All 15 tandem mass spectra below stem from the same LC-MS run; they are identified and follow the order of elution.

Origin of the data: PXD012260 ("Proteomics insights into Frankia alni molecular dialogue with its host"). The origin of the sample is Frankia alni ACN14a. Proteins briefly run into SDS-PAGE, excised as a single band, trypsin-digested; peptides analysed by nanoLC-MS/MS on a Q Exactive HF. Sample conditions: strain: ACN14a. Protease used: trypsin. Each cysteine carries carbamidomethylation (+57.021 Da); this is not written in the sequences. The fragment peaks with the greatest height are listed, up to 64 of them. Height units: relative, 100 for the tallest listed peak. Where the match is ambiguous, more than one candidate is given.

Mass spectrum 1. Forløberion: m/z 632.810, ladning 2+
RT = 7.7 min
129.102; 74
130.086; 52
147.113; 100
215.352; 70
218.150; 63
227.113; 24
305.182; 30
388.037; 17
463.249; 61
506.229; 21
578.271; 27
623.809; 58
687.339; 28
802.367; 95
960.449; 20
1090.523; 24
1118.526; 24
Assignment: SRLTGGDDGTSAK (90%)
Molecular formula: C49H85N17O22; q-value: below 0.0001; Species: Frankia alni
Fragment assignments:
y1	147.113
y2	218.150
y3	305.182
y5	463.249
y6	578.271
b7	687.339
b8	802.367
b10	960.449
b12	1118.526
y1-H2O	129.102
y1-NH3	130.086
b2-NH3	227.113
p-H2O++	623.809

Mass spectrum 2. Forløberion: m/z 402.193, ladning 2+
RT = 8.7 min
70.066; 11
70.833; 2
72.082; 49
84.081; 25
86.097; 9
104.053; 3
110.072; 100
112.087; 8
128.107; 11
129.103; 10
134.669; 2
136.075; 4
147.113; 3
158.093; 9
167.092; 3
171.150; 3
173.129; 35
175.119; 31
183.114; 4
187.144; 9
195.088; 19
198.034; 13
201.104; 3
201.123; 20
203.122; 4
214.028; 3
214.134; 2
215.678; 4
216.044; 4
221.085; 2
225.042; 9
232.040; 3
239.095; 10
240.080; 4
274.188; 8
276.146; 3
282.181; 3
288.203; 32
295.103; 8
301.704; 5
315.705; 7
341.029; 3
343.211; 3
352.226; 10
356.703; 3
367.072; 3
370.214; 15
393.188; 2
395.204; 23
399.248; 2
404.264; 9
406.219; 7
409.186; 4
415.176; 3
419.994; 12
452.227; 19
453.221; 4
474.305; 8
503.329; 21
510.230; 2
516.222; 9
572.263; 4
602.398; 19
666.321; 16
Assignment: HGVDGYR (99%)
Molecular formula: C34H50N12O11; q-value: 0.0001; Species: Frankia alni
Fragment assignments:
y1	175.119
y3	395.204
y4	510.230
y6	666.321
b2	195.088
b4	409.186
y1-NH3	158.093
b3-H2O	276.146
a2	167.092
p-H2O++	393.188
imm. V	72.082
imm. H	110.072
imm. R-NH3	112.087
imm. Y	136.075

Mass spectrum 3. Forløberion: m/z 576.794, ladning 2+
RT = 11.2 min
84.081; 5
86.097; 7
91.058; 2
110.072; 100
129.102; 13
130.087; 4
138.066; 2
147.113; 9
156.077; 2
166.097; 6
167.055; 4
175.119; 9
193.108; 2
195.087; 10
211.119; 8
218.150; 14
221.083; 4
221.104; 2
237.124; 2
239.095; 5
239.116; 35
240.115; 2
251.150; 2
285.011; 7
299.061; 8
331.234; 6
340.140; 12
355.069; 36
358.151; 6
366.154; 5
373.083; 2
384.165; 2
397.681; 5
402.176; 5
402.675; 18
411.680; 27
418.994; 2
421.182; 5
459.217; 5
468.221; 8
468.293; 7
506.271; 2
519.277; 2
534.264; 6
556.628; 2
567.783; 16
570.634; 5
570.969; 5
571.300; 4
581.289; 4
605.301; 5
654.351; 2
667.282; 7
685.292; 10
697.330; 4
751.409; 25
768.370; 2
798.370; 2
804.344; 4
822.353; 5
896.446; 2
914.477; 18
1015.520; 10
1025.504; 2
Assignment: HTYPGEHLAK (99%)
Molecular formula: C52H77N15O15; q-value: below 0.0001; Species: Frankia alni
Fragment assignments:
y1	147.113
y2	218.150
y3	331.234
y4	468.293
y6	654.351
y7	751.409
y8	914.477
y9	1015.520
b2	239.116
b3	402.176
b6	685.292
b7	822.353
b7++	411.680
b8++	468.221
y1-H2O	129.102
y1-NH3	130.087
b2-H2O	221.104
b3-H2O	384.165
b6-H2O	667.282
b7-H2O	804.344
b7-H2O++	402.675
b8-H2O++	459.217
a2	211.119
p-H2O++	567.783
HL internal	251.150
PGEH internal	421.182
PGEHL internal	534.264
PGEHLA internal	605.301
imm. K-NH3	84.081
imm. L/I	86.097
imm. H	110.072

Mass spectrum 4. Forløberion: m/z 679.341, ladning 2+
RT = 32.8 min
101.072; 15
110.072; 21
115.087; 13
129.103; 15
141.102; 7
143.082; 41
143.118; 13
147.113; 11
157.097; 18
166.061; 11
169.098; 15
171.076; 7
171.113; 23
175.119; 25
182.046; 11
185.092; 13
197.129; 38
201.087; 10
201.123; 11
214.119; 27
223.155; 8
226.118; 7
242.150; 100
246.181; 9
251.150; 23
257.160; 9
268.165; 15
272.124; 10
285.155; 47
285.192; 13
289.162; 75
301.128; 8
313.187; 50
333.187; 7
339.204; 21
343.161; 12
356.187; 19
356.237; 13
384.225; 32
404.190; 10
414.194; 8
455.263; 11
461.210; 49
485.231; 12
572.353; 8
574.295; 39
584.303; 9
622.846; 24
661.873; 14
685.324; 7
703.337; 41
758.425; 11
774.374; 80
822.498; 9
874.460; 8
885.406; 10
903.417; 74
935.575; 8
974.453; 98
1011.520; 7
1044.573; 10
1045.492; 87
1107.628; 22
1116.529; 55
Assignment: AAVAAAEAELGDGGR (99%)
Molecular formula: C55H92N18O22; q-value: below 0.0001; Species: Frankia alni
Fragment assignments:
y1	175.119
y3	289.162
y4	404.190
y5	461.210
y6	574.295
y7	703.337
y8	774.374
y9	903.417
y10	974.453
y11	1045.492
y12	1116.529
b2	143.082
b3	242.150
b4	313.187
b5	384.225
b6	455.263
b7	584.303
y7-H2O	685.324
y9-H2O	885.406
a2	115.087
a4	285.192
AV-CO internal	143.118
AV internal	171.113
AE internal	201.087
AAA internal	214.119
AAE internal	272.124
AAAE internal	343.161
Likely co-fragmented peptide: LHGDLHLGQVLR/2 at m/z 679.39, with b2 251.150, y5 572.353, y7 822.498, y8 935.575, y10 1107.628

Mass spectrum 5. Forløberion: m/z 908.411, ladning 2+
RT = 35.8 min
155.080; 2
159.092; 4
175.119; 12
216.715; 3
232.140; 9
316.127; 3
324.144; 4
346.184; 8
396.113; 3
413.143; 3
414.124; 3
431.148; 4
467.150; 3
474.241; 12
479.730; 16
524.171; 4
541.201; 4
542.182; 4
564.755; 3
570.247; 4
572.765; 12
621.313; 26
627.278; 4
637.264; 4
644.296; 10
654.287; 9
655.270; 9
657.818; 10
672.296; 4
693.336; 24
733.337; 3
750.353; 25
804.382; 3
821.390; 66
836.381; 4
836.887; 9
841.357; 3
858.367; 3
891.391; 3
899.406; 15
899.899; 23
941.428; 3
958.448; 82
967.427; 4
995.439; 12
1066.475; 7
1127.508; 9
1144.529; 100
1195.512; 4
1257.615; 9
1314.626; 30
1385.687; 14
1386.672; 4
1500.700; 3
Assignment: GSGNDAGIWHAEFQNGR (99%)
Molecular formula: C77H110N26O26; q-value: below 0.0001; Species: Frankia alni
Fragment assignments:
y1	175.119
y2	232.140
y3	346.184
y4	474.241
y5	621.313
y6	750.353
y7	821.390
y8	958.448
y8++	479.730
y9	1144.529
y9++	572.765
y10	1257.615
y11	1314.626
y11++	657.818
y12	1385.687
y12++	693.336
y13	1500.700
y15++	836.381
b4	316.127
b5	431.148
b8	672.296
b9	858.367
b10	995.439
b11	1066.475
b12	1195.512
y6-NH3	733.337
y8-NH3	941.428
y9-NH3	1127.508
b5-H2O	413.143
b5-NH3	414.124
b7-H2O	541.201
b7-NH3	542.182
b8-H2O	654.287
b8-NH3	655.270
b9-NH3	841.357
a8	644.296
p-H2O++	899.406
p-NH3++	899.899
WH internal	324.144
imm. W	159.092

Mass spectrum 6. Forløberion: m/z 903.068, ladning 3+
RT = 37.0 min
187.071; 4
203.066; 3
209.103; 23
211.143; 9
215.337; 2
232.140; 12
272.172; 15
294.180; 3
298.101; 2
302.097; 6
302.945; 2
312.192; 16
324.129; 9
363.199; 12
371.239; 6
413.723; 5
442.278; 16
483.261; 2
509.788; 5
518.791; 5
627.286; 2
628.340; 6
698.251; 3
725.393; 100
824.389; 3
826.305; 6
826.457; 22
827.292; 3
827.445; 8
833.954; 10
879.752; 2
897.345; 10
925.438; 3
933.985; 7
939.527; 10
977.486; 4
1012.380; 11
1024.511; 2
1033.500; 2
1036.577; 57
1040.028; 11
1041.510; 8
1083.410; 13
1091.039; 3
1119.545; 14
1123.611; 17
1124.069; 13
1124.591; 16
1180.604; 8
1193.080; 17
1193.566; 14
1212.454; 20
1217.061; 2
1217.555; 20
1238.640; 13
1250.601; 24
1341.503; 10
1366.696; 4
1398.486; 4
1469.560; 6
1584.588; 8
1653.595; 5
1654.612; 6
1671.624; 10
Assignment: DADVCHQADAEEGADSPLTPGEAPVR (99%)
Molecular formula: C110H171N33O45S; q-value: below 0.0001; Species: Frankia alni
Fragment assignments:
y3	371.239
y4	442.278
y6	628.340
y7	725.393
y7++	363.199
y8++	413.723
y9	939.527
y10	1036.577
y10++	518.791
y11	1123.611
y12	1238.640
y14	1366.696
b2	187.071
b3	302.097
b6	698.251
b7	826.305
b8	897.345
b9	1012.380
b10	1083.410
b11	1212.454
b12	1341.503
b14	1469.560
b15	1584.588
b16	1671.624
y10-H2O++	509.788
b16-H2O	1653.595
b16-NH3	1654.612
DS internal	203.066
PL internal	211.143
PLT-H2O internal	294.180
PLT internal	312.192
Likely co-fragmented peptide: AHDFGVQANRPYGDGVVTGYGTVDGR/3 at m/z 903.43, with b2 209.103, y2 232.140, b3 324.129, b6 627.286, y8 824.389, y9 925.438, y10 1024.511

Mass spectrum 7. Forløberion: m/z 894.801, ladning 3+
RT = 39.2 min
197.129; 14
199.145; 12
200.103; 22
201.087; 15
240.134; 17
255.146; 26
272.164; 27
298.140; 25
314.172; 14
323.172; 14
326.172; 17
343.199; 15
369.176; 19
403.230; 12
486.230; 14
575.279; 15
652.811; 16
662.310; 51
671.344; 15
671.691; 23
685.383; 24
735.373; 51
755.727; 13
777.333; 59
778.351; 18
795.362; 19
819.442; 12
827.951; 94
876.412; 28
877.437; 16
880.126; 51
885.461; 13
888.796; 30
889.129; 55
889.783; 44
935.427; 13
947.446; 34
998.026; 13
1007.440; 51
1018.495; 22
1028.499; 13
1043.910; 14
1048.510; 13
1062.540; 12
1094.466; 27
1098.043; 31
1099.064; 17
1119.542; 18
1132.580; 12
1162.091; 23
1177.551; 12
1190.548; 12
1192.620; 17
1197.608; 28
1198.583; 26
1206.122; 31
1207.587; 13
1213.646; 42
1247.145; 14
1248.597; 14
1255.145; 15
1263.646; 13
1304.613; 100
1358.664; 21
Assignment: TAVAQAELEDRERPGAFHTLAFPR (90%)
Molecular formula: C118H184N36O36; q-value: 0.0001; Species: Frankia alni
Fragment assignments:
y11	1213.646
y12++	685.383
y14++	827.951
y15++	885.461
b3	272.164
b4	343.199
b7	671.344
b10	1028.499
b13++	735.373
b21++	1132.580
b22++	1206.122
y2-NH3	255.146
y14-NH3++	819.442
y17-NH3++	998.026
y18-NH3++	1062.540
y19-NH3++	1098.043
y20-NH3++	1162.091
y22-NH3++	1247.145
b22-NH3++	1197.608
p-H2O+++	888.796
p-NH3+++	889.129
AEL internal	314.172

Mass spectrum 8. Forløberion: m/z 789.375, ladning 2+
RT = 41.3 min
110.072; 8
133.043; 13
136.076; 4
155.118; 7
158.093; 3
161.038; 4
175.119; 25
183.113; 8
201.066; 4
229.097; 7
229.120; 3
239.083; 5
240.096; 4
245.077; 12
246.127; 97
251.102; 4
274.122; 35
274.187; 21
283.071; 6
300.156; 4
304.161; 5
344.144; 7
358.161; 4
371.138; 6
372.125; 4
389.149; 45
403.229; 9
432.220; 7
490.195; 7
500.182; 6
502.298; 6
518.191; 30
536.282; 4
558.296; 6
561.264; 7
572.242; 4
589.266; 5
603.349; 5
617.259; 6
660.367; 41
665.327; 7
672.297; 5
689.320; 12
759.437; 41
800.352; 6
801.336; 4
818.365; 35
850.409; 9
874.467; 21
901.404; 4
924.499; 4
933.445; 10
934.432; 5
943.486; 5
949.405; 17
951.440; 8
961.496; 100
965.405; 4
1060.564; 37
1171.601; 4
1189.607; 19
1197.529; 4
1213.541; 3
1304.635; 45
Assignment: CLDEVSDVGTVEVR (99%)
Molecular formula: C64H108N18O26S; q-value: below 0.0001; Species: Frankia alni
Fragment assignments:
y1	175.119
y2	274.187
y3	403.229
y4	502.298
y5	603.349
y6	660.367
y7	759.437
y8	874.467
y9	961.496
y10	1060.564
y11	1189.607
y12	1304.635
b2	274.122
b3	389.149
b4	518.191
b5	617.259
y1-NH3	158.093
y9-H2O	943.486
y11-H2O	1171.601
b3-H2O	371.138
b4-H2O	500.182
a1	133.043
a2	246.127
a4	490.195
a5	589.266
LD internal	229.120
DE internal	245.077
DEV internal	344.144
LDE internal	358.161

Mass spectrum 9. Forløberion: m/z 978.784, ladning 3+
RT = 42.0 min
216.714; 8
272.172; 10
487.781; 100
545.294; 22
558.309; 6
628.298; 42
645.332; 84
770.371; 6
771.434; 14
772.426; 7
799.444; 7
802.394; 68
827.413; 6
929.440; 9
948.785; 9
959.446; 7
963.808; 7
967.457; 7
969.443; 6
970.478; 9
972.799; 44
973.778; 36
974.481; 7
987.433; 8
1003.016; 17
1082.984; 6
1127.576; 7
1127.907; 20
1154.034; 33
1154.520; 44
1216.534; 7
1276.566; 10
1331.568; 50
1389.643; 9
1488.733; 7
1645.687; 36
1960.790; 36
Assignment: GAVREDAAGCTQDAQDAEDSVAAAFRPR (90%)
Molecular formula: C118H188N40O46S; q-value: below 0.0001; Species: Frankia alni
Fragment assignments:
y2	272.172
y9++	487.781
y10++	545.294
y12++	645.332
y15++	802.394
y20++	1082.984
y22++	1154.034
b6	628.298
b8	770.371
b9	827.413
b10	987.433
b12	1216.534
b13	1331.568
b16	1645.687
b19	1960.790
y4-NH3	558.309
y7-NH3	771.434

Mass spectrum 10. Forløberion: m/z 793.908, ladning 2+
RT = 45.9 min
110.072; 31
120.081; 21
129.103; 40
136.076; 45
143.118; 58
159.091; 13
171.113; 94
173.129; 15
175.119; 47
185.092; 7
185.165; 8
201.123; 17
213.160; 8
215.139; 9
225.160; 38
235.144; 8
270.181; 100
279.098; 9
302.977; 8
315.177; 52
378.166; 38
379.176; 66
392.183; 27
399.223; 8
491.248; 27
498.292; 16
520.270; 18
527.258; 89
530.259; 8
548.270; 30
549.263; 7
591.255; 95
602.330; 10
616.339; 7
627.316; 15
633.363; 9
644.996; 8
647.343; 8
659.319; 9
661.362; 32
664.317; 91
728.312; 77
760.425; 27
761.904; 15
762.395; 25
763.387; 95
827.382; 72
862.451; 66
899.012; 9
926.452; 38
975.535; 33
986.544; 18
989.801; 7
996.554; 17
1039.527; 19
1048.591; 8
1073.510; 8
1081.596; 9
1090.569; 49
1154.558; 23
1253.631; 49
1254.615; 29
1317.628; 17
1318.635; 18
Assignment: GLVYDLVVHPDGM(+15.99)R (90%)
Molecular formula: C70H111N19O21S; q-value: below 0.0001; Species: Frankia alni
Fragment assignments:
y1	175.119
y3	379.176
y5	591.255
y6	728.312
y7	827.382
y8	926.452
y9	1039.527
y9++	520.270
y10	1154.558
y11	1317.628
y11++	659.319
b2	171.113
b3	270.181
b5	548.270
b6	661.362
b7	760.425
b9	996.554
y3-CH4SO	315.177
y5-CH4SO	527.258
y6-CH4SO	664.317
y7-CH4SO	763.387
y8-CH4SO	862.451
y9-CH4SO	975.535
y10-CH4SO	1090.569
y11-CH4SO	1253.631
y11-CH4SO++	627.316
b5-H2O	530.259
a2	143.118
a6	633.363
p-CH4SO++	761.904
LV-CO internal	185.165
LV internal	213.160
YD internal	279.098
VYD internal	378.166
YDL internal	392.183
LVYD internal	491.248
imm. H	110.072
imm. Y	136.076
y11 M+1	1318.635

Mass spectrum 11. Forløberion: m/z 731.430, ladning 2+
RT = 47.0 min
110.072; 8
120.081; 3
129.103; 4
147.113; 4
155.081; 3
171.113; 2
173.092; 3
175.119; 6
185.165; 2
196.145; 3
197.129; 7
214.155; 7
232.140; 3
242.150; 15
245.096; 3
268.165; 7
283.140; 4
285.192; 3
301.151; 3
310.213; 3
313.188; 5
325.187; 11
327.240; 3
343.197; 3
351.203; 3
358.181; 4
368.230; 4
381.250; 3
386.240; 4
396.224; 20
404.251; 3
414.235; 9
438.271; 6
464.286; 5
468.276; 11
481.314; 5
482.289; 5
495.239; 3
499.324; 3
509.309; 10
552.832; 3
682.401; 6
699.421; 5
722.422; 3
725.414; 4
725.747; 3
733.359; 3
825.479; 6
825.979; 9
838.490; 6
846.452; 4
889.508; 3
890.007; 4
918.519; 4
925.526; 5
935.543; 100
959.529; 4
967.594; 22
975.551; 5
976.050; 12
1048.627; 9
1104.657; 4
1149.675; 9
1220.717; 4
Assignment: AGIATLPGVTVHLGR (99%)
Molecular formula: C65H112N20O18; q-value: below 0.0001; Species: Frankia alni
Fragment assignments:
y1	175.119
y2	232.140
y4	482.289
y6	682.401
y8	838.490
y9	935.543
y9++	468.276
y10	1048.627
y11	1149.675
y12	1220.717
b3	242.150
b4	313.188
b5	414.235
y9-NH3	918.519
b5-H2O	396.224
b6-H2O	509.309
a3	214.155
a4	285.192
a5	386.240
p-H2O++	722.422
PG internal	155.081
GI internal	171.113
AT internal	173.092
LPG internal	268.165
GIAT internal	343.197
imm. H	110.072
Likely co-fragmented peptide: RYAGIGDIIVGTVK/2 at m/z 731.42, with y1 147.113, y4 404.251, b7 733.359, b8 846.452, b9 959.529

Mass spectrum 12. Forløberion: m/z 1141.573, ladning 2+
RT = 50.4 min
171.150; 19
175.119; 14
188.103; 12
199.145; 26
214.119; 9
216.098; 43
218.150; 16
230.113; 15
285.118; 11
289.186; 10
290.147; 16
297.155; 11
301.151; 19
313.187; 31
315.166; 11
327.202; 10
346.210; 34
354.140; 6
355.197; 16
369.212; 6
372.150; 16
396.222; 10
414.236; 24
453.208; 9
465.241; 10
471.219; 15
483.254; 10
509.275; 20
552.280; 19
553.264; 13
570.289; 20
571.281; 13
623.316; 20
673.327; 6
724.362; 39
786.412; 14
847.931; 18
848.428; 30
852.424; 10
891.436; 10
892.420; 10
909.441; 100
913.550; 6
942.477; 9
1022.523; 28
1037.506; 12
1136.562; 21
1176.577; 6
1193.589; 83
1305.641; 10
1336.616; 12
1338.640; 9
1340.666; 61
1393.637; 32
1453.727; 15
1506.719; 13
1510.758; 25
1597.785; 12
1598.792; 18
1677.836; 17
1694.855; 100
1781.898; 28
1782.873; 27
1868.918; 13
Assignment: VVNTSSPSGLFGNIGQTNYGAAK (99%)
Molecular formula: C99H156N28O34; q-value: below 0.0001; Species: Frankia alni
Fragment assignments:
y2	218.150
y3	289.186
y4	346.210
y5	509.275
y6	623.316
y7	724.362
y8	852.424
y9	909.441
y10	1022.523
y11	1136.562
y12	1193.589
y13	1340.666
y14	1453.727
y15	1510.758
y16	1597.785
y17	1694.855
y17++	847.931
y18	1781.898
y18++	891.436
y19	1868.918
b2	199.145
b3	313.187
b4	414.236
b10	942.477
y9-NH3	892.420
y12-NH3	1176.577
y17-NH3	1677.836
b4-H2O	396.222
b5-H2O	483.254
b6-H2O	570.289
b6-NH3	571.281
a2	171.150
NT-CO internal	188.103
VN internal	214.119
NT internal	216.098
QT internal	230.113
VNT-H2O internal	297.155
VNT internal	315.166
PSGL internal	355.197
y17++ M+1	848.428
y16 M+1	1598.792

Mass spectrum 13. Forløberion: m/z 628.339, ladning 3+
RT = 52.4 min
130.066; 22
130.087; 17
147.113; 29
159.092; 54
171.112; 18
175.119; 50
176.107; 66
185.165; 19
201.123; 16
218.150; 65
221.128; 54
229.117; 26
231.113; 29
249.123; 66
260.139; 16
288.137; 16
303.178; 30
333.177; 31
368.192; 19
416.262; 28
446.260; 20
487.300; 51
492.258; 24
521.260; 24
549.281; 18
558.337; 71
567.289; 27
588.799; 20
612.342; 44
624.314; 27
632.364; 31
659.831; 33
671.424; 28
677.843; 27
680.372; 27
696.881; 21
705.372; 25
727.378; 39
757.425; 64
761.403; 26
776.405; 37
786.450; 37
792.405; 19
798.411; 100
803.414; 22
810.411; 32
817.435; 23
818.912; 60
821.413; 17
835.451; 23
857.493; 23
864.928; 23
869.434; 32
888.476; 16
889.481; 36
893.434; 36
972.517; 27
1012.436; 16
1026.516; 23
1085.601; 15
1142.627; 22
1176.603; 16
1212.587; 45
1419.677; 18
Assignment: RVIAGDADLDADLAALGAR (98%)
Molecular formula: C79H135N25O28; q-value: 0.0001; Species: Frankia alni
Fragment assignments:
y1	175.119
y3	303.178
y4	416.262
y5	487.300
y6	558.337
y7	671.424
y8	786.450
y9	857.493
y10	972.517
y11	1085.601
b6	612.342
b8	798.411
b10	1026.516
b11++	549.281
b12	1212.587

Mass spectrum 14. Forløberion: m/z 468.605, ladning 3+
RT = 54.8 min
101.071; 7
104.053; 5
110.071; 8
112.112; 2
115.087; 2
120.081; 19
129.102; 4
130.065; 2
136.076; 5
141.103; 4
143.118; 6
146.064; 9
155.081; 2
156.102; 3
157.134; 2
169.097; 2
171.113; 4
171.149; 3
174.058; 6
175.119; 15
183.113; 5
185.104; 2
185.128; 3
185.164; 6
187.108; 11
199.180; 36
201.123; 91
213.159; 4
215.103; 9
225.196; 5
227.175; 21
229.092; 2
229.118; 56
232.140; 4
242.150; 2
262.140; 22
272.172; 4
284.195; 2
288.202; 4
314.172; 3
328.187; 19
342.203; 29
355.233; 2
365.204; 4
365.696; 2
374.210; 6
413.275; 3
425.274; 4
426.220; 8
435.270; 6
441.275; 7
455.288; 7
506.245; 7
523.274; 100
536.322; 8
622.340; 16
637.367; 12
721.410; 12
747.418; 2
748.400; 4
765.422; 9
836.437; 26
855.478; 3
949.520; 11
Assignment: DLLLIDVVPGHGR (99%)
Molecular formula: C63H106N18O18; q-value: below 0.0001; Species: Frankia alni
Fragment assignments:
y1	175.119
y2	232.140
y3++	185.104
y4	426.220
y5	523.274
y5++	262.140
y6	622.340
y7	721.410
y8	836.437
y9	949.520
b2	229.118
b3	342.203
b4	455.288
y5-NH3	506.245
a2	201.123
PG internal	155.081
DV-CO internal	187.108
LL-CO internal	199.180
DV internal	215.103
LL internal	227.175
DVV internal	314.172
IDV internal	328.187
imm. H	110.071

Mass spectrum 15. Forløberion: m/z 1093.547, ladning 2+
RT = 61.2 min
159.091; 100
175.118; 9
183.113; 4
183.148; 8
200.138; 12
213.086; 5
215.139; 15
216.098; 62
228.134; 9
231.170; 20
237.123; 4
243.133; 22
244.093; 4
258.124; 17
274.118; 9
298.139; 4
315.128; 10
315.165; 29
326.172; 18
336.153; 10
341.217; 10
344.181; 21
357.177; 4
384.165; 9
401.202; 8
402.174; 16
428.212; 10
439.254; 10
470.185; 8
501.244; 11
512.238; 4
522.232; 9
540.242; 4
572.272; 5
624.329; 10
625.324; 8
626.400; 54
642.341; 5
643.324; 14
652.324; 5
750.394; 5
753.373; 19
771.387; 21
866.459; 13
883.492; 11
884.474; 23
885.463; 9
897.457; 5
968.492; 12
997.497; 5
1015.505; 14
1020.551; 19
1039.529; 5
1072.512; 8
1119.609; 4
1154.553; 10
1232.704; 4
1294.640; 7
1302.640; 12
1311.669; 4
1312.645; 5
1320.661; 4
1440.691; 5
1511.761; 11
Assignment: LETLADQIMGFTYAWSQVI (90%)
Molecular formula: C101H152N22O30S; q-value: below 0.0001; Species: Frankia alni
Fragment assignments:
y2	231.170
y11	1302.640
b2	243.133
b3	344.181
b6	643.324
b7	771.387
b8	884.474
b9	1015.505
b12	1320.661
y3-H2O	341.217
y10-NH3	1154.553
b3-H2O	326.172
b4-H2O	439.254
b6-H2O	625.324
b7-H2O	753.373
b8-H2O	866.459
b9-H2O	997.497
a2	215.139
QV-CO internal	200.138
SQ internal	216.098
QV internal	228.134
DQ internal	244.093
AW internal	258.124
WS internal	274.118
ADQ internal	315.128
SQV internal	315.165
TYA internal	336.153
DQI internal	357.177
WSQ-H2O internal	384.165
TLAD internal	401.202
WSQ internal	402.174
LADQ internal	428.212
WSQV internal	501.244
TYAW internal	522.232
imm. W	159.091